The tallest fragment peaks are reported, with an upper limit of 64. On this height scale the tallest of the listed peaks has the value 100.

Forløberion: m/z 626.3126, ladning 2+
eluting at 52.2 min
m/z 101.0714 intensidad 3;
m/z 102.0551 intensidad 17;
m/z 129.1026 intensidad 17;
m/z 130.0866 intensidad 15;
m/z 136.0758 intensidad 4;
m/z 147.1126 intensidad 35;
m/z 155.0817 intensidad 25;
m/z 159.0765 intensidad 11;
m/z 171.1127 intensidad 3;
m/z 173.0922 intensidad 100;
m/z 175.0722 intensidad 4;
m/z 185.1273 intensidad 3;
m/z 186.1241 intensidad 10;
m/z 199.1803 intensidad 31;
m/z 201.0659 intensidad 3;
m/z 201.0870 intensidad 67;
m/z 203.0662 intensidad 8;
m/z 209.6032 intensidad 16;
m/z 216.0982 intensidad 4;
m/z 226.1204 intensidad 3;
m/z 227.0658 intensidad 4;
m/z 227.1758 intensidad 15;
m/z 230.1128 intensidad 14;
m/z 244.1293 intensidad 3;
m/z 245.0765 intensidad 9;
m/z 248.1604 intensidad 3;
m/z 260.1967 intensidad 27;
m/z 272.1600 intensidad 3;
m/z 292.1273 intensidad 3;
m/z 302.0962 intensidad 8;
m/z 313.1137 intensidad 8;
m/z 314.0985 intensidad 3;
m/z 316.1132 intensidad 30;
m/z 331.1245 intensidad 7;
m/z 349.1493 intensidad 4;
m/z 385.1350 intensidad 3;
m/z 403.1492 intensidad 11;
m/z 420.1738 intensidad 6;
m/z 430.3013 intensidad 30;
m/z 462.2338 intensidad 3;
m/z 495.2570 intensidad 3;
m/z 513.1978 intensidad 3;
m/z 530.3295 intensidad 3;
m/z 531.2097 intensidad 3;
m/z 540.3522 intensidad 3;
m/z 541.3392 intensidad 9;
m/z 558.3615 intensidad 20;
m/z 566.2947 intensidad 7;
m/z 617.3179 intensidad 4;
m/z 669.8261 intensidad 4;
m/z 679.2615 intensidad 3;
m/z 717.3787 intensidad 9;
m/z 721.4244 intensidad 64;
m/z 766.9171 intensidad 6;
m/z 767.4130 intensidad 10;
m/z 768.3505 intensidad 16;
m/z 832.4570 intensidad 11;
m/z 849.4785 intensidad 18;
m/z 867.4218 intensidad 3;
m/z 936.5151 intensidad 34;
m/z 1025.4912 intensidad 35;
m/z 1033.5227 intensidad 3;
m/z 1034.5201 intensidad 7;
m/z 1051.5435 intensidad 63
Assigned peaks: 101.07 = immonium Q, 102.06 = immonium E, 129.10 = y1-H2O+, 130.09 = y1-NH3+, 136.08 = immonium Y, 147.11 = y1+, 171.11 = internal-GI, 173.09 = a2+, 175.07 = internal-DS-CO, 199.18 = internal-II-CO, 201.09 = b2+, 203.07 = internal-DS, 216.10 = internal-SQ, 227.07 = internal-ED-H2O, 227.18 = internal-II, 245.08 = internal-ED, 260.20 = y2+, 292.13 = internal-QY, 313.11 = internal-DSQ-H2O, 316.11 = b3+, 331.12 = internal-DSQ, 349.15 = internal-YQG, 385.14 = b4-H2O+, 403.15 = b4+, 430.30 = y4+, 462.23 = internal-YQGI, 513.20 = b5-H2O+, 531.21 = b5+, 541.34 = y5-NH3+, 558.36 = y5+, 721.42 = y6+, 832.46 = y7-NH3+, 849.48 = y7+, 936.52 = y8+, 1033.52 = y9-H2O+, 1034.52 = y9-NH3+, 1051.54 = y9+
Candidate: AEDSQYQGIIK (99%)
Calculated monoisotopic mass: 1250.6143 Da
Mass error: -2.9 ppm
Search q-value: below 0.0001
Source protein: Cd(2+)-exporting ATPase (BSQ50_11965, A0A3Q8CE83)
Measured neutral mass: 1250.611 Da

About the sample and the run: Conditions of this sample: organism: Liquorilactobacillus hordei; strain: TMW 1.1822; material: whole culture cells; treatment: none (single culture); time: 10 hour; medium: water kefir medium. The protease here was trypsin. Precursors were fragmented using HCD; instrument: Q Exactive HF.